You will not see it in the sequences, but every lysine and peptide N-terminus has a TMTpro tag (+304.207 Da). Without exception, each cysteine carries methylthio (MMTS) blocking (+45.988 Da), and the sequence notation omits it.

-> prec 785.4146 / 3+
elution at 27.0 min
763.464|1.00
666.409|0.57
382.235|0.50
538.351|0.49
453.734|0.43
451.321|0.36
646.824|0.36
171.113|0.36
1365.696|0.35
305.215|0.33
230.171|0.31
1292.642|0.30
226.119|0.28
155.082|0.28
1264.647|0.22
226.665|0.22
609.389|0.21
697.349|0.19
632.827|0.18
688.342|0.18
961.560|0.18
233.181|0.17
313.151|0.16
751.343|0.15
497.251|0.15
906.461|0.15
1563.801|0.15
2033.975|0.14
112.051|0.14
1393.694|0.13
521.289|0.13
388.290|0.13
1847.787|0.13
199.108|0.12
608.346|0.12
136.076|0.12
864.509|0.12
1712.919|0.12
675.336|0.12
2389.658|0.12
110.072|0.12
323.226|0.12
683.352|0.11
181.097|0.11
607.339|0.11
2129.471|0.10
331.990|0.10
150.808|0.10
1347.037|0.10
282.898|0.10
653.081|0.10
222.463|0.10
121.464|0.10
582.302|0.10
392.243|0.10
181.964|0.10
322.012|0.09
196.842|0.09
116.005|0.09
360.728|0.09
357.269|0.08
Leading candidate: TDRGGDSIGETPTPGASK - 99%
Modified residues: only the fixed ones; Chemical formula: C86[13C]14H166N24[15N]4O36; Error: -6.4 ppm; Intensity explained: 65%; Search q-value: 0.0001
Labelled peaks:
155.082 → internal PG
171.113 → internal IG
181.097 → internal TP-18
199.108 → internal TP
226.119 → internal PGA
305.215 → cleaved tag
313.151 → internal PGAS
382.235 → y5(2+)
451.321 → y1
453.734 → b6(2+)
497.251 → b7(2+)
521.289 → b2
538.351 → y2
582.302 → b9(2+)
609.389 → y3
646.824 → b10(2+)
666.409 → y4
688.342 → b11-18(2+)
697.349 → b11(2+)
763.464 → y5
864.509 → y6
906.461 → b6
961.560 → y7
1264.647 → a10
1292.642 → b10
1365.696 → a11
1393.694 → b11

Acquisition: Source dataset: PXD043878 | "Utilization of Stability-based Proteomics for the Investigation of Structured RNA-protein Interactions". Material from Homo sapiens was analysed. Sample details: strain: LNCaP; material: nuclear lysate. Protein digestion was performed with trypsin. The spectra come from Orbitrap Exploris 480, and fragmentation was by HCD.